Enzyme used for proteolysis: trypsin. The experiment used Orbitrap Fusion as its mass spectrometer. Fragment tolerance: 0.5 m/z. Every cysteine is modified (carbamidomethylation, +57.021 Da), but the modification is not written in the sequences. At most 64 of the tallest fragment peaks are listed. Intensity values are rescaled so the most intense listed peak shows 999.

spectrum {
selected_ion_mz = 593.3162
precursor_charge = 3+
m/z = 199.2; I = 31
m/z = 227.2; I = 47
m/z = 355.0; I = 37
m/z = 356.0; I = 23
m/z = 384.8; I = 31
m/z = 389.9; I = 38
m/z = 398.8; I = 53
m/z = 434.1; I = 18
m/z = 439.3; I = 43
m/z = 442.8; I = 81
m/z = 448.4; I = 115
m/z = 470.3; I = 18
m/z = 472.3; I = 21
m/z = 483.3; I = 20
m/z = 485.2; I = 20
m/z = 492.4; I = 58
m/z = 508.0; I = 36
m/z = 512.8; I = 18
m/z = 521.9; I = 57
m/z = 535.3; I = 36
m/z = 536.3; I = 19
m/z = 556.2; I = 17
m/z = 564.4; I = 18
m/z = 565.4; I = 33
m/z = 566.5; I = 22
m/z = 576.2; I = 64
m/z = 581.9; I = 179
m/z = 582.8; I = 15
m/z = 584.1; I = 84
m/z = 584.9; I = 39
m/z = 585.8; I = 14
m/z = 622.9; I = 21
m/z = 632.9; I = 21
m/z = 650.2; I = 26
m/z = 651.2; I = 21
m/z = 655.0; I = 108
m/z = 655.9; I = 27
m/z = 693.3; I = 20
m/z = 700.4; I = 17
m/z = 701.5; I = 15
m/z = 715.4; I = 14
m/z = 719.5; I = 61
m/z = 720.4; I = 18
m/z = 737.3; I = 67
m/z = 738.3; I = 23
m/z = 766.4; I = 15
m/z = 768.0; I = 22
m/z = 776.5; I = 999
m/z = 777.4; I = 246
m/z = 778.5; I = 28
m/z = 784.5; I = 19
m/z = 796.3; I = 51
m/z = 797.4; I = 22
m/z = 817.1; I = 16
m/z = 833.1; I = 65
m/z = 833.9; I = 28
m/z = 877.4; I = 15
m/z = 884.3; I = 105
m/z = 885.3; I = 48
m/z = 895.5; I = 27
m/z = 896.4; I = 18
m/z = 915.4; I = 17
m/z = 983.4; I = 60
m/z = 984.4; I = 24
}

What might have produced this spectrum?
IINEPTAASLSYGADKK
Estimated probability: 0.99

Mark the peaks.
199.2 is a2; 227.2 is b2; 655.0 is y13++; 719.5 is y14++; 776.5 is y15++; 833.1 is y16++

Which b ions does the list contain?
b2.

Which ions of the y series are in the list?
y13, y14, y15 and y16.

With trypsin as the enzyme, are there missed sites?
1 (after K16).